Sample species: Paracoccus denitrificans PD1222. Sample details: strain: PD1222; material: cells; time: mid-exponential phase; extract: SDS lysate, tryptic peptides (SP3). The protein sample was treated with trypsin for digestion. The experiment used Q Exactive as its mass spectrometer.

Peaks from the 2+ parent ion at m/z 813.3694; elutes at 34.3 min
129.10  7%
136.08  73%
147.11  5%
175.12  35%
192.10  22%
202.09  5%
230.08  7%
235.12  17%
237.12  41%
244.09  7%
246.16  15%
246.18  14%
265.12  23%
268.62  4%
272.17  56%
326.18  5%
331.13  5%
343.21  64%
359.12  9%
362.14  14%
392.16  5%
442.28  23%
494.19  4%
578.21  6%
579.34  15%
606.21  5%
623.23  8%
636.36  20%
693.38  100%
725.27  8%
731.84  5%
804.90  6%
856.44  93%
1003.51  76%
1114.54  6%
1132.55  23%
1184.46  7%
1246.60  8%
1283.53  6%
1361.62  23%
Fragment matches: 175.12 y1 +R, 272.17 y2 +P, 343.21 y3 +A, 442.28 y4 +V, 579.34 y5 +H, 636.36 y6 +G, 693.38 y7 +G, 856.44 y8 +Y, 1003.51 y9 +F, 1132.55 y10 +E, 1246.60 y11 +N, 1361.62 y12 +D, 731.84 y13^2+ +T, 265.12 b2 +YT, 494.19 b4 +DN, 623.23 b5 +E, 1184.46 b10, 1283.53 b11 +V, 1114.54 y10-H2O, 362.14 b3-H2O, 606.21 b5-NH3, 237.12 a2, 230.08 internal DN, 244.09 internal NE, 331.13 internal TDN, 359.12 internal DNE, 136.08 Imm-Y
Rank 1: YTDNEFYGGHVAPR
Match confidence: confident
Modifications: none; Theoretical neutral mass: 1624.7270 Da; Precursor mass error: -1.7 ppm; Intensity explained: 86%; Bond coverage: 13 of 13; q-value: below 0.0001; Source protein: TonB-dependent receptor (Pden_2046, A1B3P4); Protein positions: 408-421; Species: Paracoccus denitrificans; Order not fixed by the main ion series: none